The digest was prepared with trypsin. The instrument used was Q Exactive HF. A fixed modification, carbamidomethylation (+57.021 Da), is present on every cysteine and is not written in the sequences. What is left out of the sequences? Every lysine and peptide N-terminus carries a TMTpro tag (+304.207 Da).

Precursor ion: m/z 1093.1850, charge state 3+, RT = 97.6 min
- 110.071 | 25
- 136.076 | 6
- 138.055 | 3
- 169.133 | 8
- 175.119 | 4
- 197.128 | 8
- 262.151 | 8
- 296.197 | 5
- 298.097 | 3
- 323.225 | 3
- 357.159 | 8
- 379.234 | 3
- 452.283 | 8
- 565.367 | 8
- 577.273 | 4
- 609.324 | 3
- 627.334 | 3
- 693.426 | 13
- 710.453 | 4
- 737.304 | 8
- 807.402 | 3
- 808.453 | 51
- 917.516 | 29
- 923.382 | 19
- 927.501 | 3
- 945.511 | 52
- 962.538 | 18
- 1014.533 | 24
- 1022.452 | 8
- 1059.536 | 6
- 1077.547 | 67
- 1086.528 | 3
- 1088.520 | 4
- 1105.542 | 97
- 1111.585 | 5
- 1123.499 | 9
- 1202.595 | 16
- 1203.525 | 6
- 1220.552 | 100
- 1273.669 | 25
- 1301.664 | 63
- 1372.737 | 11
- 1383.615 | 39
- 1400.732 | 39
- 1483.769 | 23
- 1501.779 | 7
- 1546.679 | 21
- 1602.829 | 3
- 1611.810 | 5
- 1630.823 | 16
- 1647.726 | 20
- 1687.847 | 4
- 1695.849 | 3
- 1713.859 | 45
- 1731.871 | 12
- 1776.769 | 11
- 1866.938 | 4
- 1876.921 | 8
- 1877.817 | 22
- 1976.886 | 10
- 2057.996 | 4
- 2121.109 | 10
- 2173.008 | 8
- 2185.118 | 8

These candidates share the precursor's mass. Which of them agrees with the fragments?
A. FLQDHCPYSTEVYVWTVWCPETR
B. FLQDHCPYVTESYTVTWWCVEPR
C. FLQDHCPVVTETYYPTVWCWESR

The answer is C. Matched b and y ions per candidate: 9 for A, 9 for B and 28 for C.

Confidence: 99%
Identified fragments: y1 (175.12), y2 (262.15), y4 (577.27), y5 (737.30), y6 (923.38), y7 (1022.45), y8 (1123.50), y9 (1220.55), y10 (1383.62), y11 (1546.68), y12 (1647.73), y13 (1776.77), y14 (1877.82), y15 (1976.89), y17 (2173.01), b1 (452.28), b2 (565.37), b3 (693.43), b4 (808.45), b5 (945.51), b6 (1105.54), b7 (1202.60), b8 (1301.66), b9 (1400.73), b10 (1501.78), b11 (1630.82), b12 (1731.87), b14 (2058.00), y9-NH3 (1203.53), b5-H2O (927.50), b6-NH3 (1088.52), b10-H2O (1483.77), b11-NH3++ (807.40), b12-H2O (1713.86), b13-H2O (1876.92), a5 (917.52), a6 (1077.55), a8 (1273.67), a9 (1372.74), a11 (1602.83), int(PV-CO) (169.13), int(PV) (197.13), int(PVV) (296.20), int(HC) (298.10), int(CPV) (357.16), int(PVVTET) (627.33), imm. H (110.07), imm. Y (136.08)